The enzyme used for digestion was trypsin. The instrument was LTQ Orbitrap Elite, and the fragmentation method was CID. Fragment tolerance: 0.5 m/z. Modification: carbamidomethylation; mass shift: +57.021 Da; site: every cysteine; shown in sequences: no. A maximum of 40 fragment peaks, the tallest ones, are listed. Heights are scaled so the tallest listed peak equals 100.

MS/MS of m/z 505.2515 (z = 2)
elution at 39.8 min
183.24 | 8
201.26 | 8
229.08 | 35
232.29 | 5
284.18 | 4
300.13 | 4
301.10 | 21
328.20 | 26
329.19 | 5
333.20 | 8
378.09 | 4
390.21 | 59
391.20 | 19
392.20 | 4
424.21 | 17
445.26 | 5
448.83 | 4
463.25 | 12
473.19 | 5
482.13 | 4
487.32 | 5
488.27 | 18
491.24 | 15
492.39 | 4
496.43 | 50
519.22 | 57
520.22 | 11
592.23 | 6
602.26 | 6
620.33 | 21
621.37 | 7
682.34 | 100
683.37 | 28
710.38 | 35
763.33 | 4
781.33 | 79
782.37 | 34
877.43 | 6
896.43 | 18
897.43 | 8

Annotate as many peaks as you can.
a2 (201.26); b2 (229.08); y2 (232.29); a3 (300.13); b3 (328.20); y3 (333.20); y4 (390.21); y8²⁺ (448.83); a4 (463.25); b4-H2O (473.19); b4 (491.24); b4 isotope (492.39); parent-H2O²⁺ (496.43); y5 (519.22); y5 isotope (520.22); a5 (592.23); b5-H2O (602.26); b5 (620.33); b5 isotope (621.37); y6 (682.34); y6 isotope (683.37); y7-H2O (763.33); y7 (781.33); y7 isotope (782.37); y8 (896.43); y8 isotope (897.43)

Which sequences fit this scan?
1. IDVYEGTGR (confidence 0.99)

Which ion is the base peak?
The signal at m/z 682.34 corresponds to y6, namely the last 6 residues (YEGTGR), charge 1+.